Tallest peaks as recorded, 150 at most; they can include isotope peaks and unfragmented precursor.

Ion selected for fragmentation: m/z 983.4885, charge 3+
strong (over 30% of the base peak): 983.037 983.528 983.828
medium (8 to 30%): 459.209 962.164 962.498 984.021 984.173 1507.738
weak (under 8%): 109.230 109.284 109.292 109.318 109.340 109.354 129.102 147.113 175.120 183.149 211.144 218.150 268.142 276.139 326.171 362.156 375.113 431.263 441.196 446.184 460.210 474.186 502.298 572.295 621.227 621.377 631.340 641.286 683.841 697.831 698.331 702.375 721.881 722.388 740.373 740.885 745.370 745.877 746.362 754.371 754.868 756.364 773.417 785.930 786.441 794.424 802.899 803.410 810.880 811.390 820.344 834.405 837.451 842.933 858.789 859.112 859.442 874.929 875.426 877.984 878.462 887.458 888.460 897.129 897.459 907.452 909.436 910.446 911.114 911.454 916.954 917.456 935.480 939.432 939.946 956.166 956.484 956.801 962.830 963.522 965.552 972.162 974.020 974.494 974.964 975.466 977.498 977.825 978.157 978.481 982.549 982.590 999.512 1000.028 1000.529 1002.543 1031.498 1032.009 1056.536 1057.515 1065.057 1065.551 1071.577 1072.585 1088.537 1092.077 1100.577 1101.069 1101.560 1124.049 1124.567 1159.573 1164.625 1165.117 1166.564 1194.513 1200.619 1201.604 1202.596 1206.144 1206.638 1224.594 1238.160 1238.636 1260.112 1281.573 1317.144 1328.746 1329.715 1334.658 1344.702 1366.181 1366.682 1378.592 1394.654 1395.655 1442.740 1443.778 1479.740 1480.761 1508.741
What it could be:
  SGDDVM[Oxidation]KAMQDALKNKEALNAAEANVAK - high, 99%
PTMs: oxidation on M6
Theoretical neutral mass: 2947.4379 Da
Matched intensity: 18%
Bonds covered: 21 of 27
Protein match: Thioredoxin domain (Amuc_0147, B2ULU7)
Location: 129-156
Taxon: Akkermansia muciniphila
Order taken from the database: S1-D3, M9-D11, A12-L13, N25-V26
Ions assigned:
147.113  y1 +K
218.150  y2 +A
431.263  y4 +NV
502.298  y5 +A
631.340  y6 +E
702.375  y7 +A
773.417  y8 +A
887.458  y9 +N
1000.529  y10 +L
1071.577  y11 +A
1200.619  y12 +E
1442.740  y14 +NK
721.881  y14++
785.930  y15++ +K
877.984  y17++ +AL
1065.057  y20++ +MQD
1100.577  y21++ +A
1164.625  y22++ +K
1238.160  y23++ +M[Oxidation]
897.129  y25+++ +DV
375.113  b4
474.186  b5 +V
621.227  b6 +M[Oxidation]
820.344  b8 +KA
1378.592  b13
810.880  b15++ +KN
874.929  b16++ +K
939.432  b17++ +E
974.964  b18++ +A
1031.498  b19++ +L
1088.537  b20++ +N
1124.049  b21++ +A
1159.573  b22++ +A
1366.181  b26++
129.102  y1-H2O
1056.536  y20-NH3++
1092.077  y21-NH3++
1206.144  y23-CH4SO++
977.498  prec-H2O+++
977.825  prec-NH3+++
722.388  y14++ 13C
875.426  b16++ 13C
888.460  y9 13C
897.459  y25+++ 13C
975.466  b18++ 13C
978.157  prec-NH3+++ 13C
1032.009  b19++ 13C
1065.551  y20++ 13C
1072.585  y11 13C
1101.069  y21++ 13C
1165.117  y22++ 13C
1206.638  y23-CH4SO++ 13C
1366.682  b26++ 13C

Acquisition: Taxon: Akkermansia muciniphila ATCC BAA-835. Protease for the digest: trypsin. Which instrument and fragmentation? Orbitrap Exploris 480 and HCD.